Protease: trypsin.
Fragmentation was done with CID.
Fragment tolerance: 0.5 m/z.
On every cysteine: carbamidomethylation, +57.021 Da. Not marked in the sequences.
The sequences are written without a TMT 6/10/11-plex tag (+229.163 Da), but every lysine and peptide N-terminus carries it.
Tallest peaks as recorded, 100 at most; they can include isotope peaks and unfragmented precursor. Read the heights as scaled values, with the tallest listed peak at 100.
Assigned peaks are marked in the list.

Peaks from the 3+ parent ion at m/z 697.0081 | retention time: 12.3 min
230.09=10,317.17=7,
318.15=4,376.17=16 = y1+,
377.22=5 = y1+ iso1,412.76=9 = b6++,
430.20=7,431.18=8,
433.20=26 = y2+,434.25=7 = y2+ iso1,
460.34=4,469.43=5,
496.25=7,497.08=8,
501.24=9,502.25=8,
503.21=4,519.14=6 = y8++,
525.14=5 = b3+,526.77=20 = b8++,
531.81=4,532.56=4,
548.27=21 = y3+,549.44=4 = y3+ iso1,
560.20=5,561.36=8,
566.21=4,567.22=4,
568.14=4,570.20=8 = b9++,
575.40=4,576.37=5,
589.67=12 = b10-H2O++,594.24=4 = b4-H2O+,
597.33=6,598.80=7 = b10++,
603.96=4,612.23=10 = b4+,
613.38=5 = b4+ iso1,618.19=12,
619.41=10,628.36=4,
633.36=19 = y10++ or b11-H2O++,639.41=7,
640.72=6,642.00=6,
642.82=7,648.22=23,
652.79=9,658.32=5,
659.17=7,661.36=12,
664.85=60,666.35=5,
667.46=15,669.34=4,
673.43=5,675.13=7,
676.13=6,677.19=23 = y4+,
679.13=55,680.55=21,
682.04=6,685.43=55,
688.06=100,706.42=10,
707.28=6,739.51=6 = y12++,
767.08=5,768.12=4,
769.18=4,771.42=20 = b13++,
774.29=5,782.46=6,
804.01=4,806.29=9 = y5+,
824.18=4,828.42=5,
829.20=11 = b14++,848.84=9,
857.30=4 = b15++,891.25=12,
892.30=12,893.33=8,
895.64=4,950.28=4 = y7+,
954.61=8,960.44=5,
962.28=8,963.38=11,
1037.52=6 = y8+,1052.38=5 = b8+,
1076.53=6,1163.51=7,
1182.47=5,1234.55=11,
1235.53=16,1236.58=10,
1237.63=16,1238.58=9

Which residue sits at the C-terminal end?
K, lysine.

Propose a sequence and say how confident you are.
AHSSPDLDSGSEEDGK - 99%